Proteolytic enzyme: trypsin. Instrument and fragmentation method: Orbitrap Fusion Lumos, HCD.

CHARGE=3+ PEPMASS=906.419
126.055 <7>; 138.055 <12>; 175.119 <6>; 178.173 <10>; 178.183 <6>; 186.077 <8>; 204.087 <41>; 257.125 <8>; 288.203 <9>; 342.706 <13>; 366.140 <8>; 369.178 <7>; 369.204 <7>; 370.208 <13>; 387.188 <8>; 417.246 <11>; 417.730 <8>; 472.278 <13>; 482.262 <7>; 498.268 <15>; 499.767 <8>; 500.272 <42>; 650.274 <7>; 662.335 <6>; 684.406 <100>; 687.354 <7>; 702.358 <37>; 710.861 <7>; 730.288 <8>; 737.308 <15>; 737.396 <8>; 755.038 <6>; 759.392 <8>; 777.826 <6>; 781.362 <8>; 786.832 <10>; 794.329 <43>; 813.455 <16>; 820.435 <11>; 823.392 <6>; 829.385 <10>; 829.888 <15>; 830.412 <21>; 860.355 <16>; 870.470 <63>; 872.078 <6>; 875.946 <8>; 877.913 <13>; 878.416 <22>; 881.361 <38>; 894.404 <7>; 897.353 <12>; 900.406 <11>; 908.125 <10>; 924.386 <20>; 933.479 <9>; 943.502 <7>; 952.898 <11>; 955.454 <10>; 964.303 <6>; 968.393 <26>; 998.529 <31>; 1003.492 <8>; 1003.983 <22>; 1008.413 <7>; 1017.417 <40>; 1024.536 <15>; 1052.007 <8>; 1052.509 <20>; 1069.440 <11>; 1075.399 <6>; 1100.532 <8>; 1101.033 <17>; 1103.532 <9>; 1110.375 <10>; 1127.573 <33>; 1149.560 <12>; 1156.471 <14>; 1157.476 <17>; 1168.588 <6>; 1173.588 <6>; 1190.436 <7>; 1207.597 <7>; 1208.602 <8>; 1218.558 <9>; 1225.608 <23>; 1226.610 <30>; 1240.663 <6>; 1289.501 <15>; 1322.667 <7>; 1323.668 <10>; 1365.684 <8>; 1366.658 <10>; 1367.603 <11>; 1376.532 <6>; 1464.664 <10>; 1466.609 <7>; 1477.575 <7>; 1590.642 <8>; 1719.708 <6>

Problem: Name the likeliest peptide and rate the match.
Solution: GKDEEEEEEDVSTLEQGEPGLELR (confidence 99%)

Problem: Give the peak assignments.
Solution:
y1	175.119
y2	288.203
y6 2+	342.706
y3	417.246
y9 2+	499.767
y6	684.406
b13-H2O 2+	730.288
b14-H2O 2+	786.832
y7	813.455
b15 2+	860.355
y8	870.470
prec-H2O 3+	900.406
b16 2+	924.386
b17 2+	952.898
y9	998.529
b18-H2O 2+	1008.413
b18 2+	1017.417
b9	1075.399
y10	1127.573
b10	1190.436
y11	1240.663
b11	1289.501
b12	1376.532
b13	1477.575
b15	1719.708
Likely also present: ELSGLPSGPSVGSGPPPPPPGPPPPPISTSSGSDDSASR (4+, m/z 905.45): b4 387.188, b5 500.272, y6 650.274, y7 737.308, y8 794.329, y9 881.361, y10 968.393, b11 1024.536, y11 1069.440, y12 1156.471, b13 1168.588, b14 1225.608, b15 1322.667